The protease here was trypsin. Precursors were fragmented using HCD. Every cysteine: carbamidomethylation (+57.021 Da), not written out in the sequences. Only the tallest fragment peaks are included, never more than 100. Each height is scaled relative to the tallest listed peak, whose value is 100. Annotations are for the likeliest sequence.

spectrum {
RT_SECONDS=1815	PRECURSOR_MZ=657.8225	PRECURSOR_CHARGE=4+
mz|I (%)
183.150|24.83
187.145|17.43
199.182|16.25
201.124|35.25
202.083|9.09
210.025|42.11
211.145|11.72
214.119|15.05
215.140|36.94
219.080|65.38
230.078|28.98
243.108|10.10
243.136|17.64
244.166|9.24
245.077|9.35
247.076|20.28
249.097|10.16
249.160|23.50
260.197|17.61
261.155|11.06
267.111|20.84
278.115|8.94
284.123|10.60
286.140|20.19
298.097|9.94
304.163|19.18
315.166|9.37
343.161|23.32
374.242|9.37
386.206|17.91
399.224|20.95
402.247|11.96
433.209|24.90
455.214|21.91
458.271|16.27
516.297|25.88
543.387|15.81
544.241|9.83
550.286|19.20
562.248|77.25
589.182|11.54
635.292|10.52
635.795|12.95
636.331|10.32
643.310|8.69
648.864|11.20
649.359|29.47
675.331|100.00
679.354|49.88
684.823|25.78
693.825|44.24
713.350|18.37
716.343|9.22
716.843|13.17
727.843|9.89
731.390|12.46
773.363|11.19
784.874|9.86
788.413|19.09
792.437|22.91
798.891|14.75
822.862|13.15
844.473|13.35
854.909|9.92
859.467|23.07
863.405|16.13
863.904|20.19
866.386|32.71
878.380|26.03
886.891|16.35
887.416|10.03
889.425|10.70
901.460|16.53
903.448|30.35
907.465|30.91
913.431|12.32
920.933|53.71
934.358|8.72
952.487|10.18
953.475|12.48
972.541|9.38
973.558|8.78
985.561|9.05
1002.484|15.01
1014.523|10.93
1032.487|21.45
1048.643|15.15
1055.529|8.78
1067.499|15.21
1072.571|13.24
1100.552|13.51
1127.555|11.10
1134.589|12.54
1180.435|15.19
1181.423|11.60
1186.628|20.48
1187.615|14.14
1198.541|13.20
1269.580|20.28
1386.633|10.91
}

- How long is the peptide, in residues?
  A total of 22 residues.

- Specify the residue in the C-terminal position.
  It is arginine (R).

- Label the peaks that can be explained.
  y2 (304.16), y3 (433.21), y4 (562.25), y5 (675.33), y6 (788.41), y7 (903.45), y8 (1032.49), b3 (386.21), b6 (713.35), b8 (913.43), b11(2+) (643.31), b12 (1386.63), b12(2+) (693.83), b14(2+) (798.89), b15(2+) (863.41), b16(2+) (920.93), y4-18 (544.24), y9-18 (1127.56), y12-18(2+) (727.84), b12-18(2+) (684.82), b15-17(2+) (854.91), internal-PLED (455.21), b15(2+) M+1 (863.90)

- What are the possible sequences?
  KQEPTEAEKDETPLEDIIEEER (prob. 99%)

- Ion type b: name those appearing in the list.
  b3, b6, b8, b11, b12, b14, b15 and b16.